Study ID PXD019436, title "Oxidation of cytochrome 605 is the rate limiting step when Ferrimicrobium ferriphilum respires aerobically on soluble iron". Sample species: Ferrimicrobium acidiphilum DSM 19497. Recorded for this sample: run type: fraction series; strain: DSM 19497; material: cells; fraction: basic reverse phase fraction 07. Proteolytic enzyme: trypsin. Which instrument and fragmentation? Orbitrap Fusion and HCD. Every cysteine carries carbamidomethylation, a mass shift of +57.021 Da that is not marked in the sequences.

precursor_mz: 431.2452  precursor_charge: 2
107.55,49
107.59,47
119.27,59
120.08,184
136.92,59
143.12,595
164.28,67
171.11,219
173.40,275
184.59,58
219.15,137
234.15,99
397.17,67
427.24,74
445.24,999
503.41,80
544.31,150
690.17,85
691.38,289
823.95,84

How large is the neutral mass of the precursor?
Multiplying (m/z − 1.00728) by 2 gives a neutral mass of 860.476 Da.

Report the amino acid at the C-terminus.
Lysine (K)

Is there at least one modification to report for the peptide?
No modifications to list.

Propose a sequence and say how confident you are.
AVFVPNSK (very strong)

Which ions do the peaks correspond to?
y4 445.24 | a2 143.12 | y6 691.38 | b2 171.11 | imm. F 120.08 | y5 544.31 | y2 234.15 | y4-H2O 427.24

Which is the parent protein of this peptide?
Bacterial extracellular solute-binding protein (FEAC_09250, A0A0D8FVB3), residues 263 to 270 (shared; other genes: 1).

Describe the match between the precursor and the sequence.
We calculate m/z 431.2451, so the error is +0.3 ppm.

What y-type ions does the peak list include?
y2, y4, y5 and y6.

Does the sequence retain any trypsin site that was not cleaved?
No missed cleavages.